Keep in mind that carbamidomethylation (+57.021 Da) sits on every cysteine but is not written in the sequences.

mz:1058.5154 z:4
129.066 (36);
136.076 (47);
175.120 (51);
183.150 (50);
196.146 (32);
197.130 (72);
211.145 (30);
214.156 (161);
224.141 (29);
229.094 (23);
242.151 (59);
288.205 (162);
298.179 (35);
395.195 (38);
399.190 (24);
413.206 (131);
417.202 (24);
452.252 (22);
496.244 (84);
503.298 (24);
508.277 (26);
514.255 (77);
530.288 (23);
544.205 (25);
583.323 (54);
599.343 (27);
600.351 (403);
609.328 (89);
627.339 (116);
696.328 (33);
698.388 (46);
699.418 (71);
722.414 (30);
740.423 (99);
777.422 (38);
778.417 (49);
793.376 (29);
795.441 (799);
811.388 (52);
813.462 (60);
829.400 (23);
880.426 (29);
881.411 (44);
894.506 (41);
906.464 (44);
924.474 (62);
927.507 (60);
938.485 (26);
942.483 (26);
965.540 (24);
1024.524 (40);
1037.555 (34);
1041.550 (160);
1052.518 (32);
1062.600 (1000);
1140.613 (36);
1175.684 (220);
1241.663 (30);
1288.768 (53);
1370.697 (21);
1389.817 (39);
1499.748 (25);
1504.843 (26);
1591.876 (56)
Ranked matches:
1. QIIDNENAVDEYSSELEKHQLYIEETVNNNVPTNLR 90%
Molecular formula: C181H284N50O67
Calculated mass: 4230.0353 Da
Source protein: Fibrinogen beta chain (FGB, A0A6J2DE39)
Protein positions: 154-189
Taxon: Zalophus californianus
Observed mass: 4230.032 Da
Residues whose order the peaks leave open: Q1-I2, I3-I23, T33-N34
Peak labels:
  175.120 y1+
  288.205 y2+
  503.298 y4+
  600.351 y5+
  699.418 y6+
  813.462 y7+
  927.507 y8+
  1041.550 y9+
  1140.613 y10+
  1241.663 y11+
  1499.748 y13+
  242.151 b2+
  583.323 y5-NH3+
  1024.524 y9-NH3+
  224.141 b2-H2O+
  452.252 b4-H2O+
  696.328 b6-NH3+
  880.426 b8-H2O+
  881.411 b8-NH3+
  214.156 a2+
  197.130 VP internal
  229.094 NN internal
  298.179 VPT internal
  417.202 SSEL internal
  136.076 Imm-Y

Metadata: The sample was obtained from Zalophus californianus. Re-analysis of undepleted plasma from California sea lions with or without chronic domoic acid toxicosis, to find candidate protein markers of the disease. 31 plasma samples (14 with toxicosis, 17 without) were analysed in randomized order by label-free shotgun proteomics, with a pooled sample as technical replicate. Conditions of this sample: material: plasma, undepleted. Proteins were digested with trypsin. Acquisition was done on Orbitrap Fusion Lumos.